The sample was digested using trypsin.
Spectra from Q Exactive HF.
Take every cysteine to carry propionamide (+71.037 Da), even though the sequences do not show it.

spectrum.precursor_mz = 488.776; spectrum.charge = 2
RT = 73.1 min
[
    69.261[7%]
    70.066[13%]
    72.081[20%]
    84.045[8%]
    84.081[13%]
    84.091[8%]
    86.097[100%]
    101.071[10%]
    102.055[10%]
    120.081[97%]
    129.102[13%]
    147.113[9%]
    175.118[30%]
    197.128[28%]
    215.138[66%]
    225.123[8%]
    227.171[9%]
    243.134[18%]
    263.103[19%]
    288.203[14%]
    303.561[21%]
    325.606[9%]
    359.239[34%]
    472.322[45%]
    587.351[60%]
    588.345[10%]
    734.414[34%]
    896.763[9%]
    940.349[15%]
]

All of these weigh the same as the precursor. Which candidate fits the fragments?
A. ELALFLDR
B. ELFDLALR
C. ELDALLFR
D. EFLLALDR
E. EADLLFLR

B, i.e. ELFDLALR.

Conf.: confident
Peak assignments: 84.045 [imm E-H2O], 86.097 [imm L/I], 102.055 [a1], 120.081 [imm F], 175.118 [y1], 215.138 [a2], 225.123 [b2-H2O], 243.134 [b2], 263.103 [FD internal], 288.203 [y2], 359.239 [y3], 472.322 [y4], 587.351 [y5], 734.414 [y6]